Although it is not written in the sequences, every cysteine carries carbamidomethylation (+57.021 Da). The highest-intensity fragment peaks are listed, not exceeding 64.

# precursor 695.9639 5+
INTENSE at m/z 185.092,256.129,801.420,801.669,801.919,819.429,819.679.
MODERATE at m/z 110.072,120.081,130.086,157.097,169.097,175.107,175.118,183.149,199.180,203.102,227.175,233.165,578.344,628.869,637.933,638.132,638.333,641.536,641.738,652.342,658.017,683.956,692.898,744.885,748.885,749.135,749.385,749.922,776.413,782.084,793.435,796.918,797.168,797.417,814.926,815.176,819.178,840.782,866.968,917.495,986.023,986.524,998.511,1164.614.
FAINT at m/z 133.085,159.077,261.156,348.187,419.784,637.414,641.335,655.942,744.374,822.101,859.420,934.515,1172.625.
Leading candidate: TTAPLCHTIHPYIHTFSNQTSTEALLRPIR
Match confidence: strong
Elemental formula: C154H243N45O45S
Monoisotopic mass: 3474.7830 Da
Cleavages seen: 13 of 29
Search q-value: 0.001
Taxon: Phaffia rhodozyma
Stretches of unproven order: P4-H10, P11-I13, S21-E23, A24-I29
Peak identities: 110.07 is immonium H; 120.08 is immonium F; 175.11 is a(2)+; 175.12 is y(1)+; 185.09 is b(2)-H2O+; 203.10 is b(2)+; 256.13 is b(3)-H2O+; 419.78 is y(7)++; 578.34 is y(10)++; 628.87 is y(11)++; 637.41 is y(5)-NH3+; 641.34 is y(27)^5; 641.54 is y(27)^5 iso1; 641.74 is y(27)^5 iso2; 692.90 is y(12)++; 744.37 is b(13)-H2O++; 749.92 is y(13)++; 782.08 is y(20)+++; 793.44 is y(14)++; 866.97 is y(15)++; 917.50 is y(16)++; 986.02 is y(17)++; 986.52 is y(17)++ iso1; 1172.63 is y(20)++

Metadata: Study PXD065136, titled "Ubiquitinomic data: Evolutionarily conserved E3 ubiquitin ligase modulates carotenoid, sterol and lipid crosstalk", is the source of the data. This sample is of Phaffia rhodozyma origin. Sample details: strain: CBS 6938; genotype: wild type; material: cells; time: 12 h culture; extract: K-ε-GG ubiquitin remnant peptide enrichment. The proteins had been digested by trypsin. Mass spectrometer Q Exactive HF-X, fragmentation HCD.